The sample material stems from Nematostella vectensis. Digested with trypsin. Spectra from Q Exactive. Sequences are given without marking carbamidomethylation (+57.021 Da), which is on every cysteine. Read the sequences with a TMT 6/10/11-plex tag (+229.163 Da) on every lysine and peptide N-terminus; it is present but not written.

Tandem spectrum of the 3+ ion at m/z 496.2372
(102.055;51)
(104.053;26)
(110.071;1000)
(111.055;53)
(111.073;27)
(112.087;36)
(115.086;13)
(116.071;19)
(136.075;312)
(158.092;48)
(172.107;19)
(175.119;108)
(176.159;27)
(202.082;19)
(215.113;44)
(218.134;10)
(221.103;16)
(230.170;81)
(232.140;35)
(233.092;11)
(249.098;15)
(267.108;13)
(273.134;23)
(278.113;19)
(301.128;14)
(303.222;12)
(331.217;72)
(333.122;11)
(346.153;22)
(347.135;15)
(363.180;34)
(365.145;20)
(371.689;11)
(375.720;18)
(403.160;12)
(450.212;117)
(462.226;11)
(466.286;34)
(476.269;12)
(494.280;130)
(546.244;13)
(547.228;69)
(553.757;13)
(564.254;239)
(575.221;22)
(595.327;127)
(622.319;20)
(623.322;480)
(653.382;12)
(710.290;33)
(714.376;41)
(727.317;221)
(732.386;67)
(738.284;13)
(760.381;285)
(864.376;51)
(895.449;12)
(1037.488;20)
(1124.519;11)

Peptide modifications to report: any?
Nope.

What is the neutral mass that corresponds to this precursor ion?
It comes to 1485.690 Da, via (m/z − 1.00728) × 3.

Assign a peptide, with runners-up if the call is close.
TYEHYNSMGR
Confidence in the match: confident

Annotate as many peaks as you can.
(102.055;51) [immonium E]
(104.053;26) [immonium M]
(110.071;1000) [immonium H]
(111.055;53) [none]
(111.073;27) [immonium H isotope]
(112.087;36) [immonium R-NH3]
(115.086;13) [none]
(116.071;19) [none]
(136.075;312) [immonium Y]
(158.092;48) [y1-NH3]
(172.107;19) [none]
(175.119;108) [y1]
(176.159;27) [none]
(202.082;19) [NS internal]
(215.113;44) [y2-NH3]
(218.134;10) [none]
(221.103;16) [none]
(230.170;81) [whole tag]
(232.140;35) [y2]
(233.092;11) [none]
(249.098;15) [EH-H2O internal]
(267.108;13) [EH internal]
(273.134;23) [HY-CO internal]
(278.113;19) [YN internal]
(301.128;14) [HY internal]
(303.222;12) [a1]
(331.217;72) [b1]
(333.122;11) [NSM internal]
(346.153;22) [y3-NH3]
(347.135;15) [YNS-H2O internal]
(363.180;34) [y3]
(365.145;20) [YNS internal]
(371.689;11) [b4-H2O 2+]
(375.720;18) [none]
(403.160;12) [none]
(450.212;117) [y4]
(462.226;11) [b5 2+]
(466.286;34) [a2]
(476.269;12) [b2-H2O]
(494.280;130) [b2]
(546.244;13) [y5-H2O]
(547.228;69) [y5-NH3]
(553.757;13) [b7-H2O 2+]
(564.254;239) [y5]
(575.221;22) [none]
(595.327;127) [a3]
(622.319;20) [none]
(623.322;480) [b3]
(653.382;12) [none]
(710.290;33) [y6-NH3]
(714.376;41) [none]
(727.317;221) [y6]
(732.386;67) [a4]
(738.284;13) [none]
(760.381;285) [b4]
(864.376;51) [y7]
(895.449;12) [none]
(1037.488;20) [b6]
(1124.519;11) [b7]

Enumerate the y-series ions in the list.
y1, y2, y3, y4, y5, y6 and y7.

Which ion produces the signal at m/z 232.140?
Ion y2 is the peak at m/z 232.140: the last 2 residues (GR), charge 1+.